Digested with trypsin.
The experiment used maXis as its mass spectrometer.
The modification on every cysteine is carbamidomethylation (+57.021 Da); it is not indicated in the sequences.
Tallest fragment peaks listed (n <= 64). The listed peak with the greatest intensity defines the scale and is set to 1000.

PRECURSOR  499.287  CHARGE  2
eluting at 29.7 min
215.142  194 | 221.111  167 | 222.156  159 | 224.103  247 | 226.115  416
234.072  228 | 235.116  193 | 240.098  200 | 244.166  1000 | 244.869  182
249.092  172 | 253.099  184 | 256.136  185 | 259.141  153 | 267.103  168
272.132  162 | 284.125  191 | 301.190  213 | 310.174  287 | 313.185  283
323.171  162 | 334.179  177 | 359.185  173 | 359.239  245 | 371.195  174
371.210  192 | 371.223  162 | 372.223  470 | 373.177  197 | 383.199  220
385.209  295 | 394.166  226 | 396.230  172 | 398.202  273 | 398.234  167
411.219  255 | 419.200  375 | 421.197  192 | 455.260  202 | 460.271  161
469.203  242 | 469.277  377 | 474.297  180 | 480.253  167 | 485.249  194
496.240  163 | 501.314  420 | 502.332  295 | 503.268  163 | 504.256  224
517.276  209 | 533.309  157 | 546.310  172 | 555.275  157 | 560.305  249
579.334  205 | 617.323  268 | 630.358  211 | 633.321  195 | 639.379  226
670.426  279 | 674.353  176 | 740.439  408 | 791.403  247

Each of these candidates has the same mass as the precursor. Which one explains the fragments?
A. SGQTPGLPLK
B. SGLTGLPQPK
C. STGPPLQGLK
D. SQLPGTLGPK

Option B. The b and y ion matches total 0 for A, 6 for B, 0 for C and 2 for D.

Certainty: 99%
Fragment assignments:
244.166,y2
372.223,y3
740.439,y7
469.277,y4
398.202,b5-H2O
639.379,y6
359.185,b4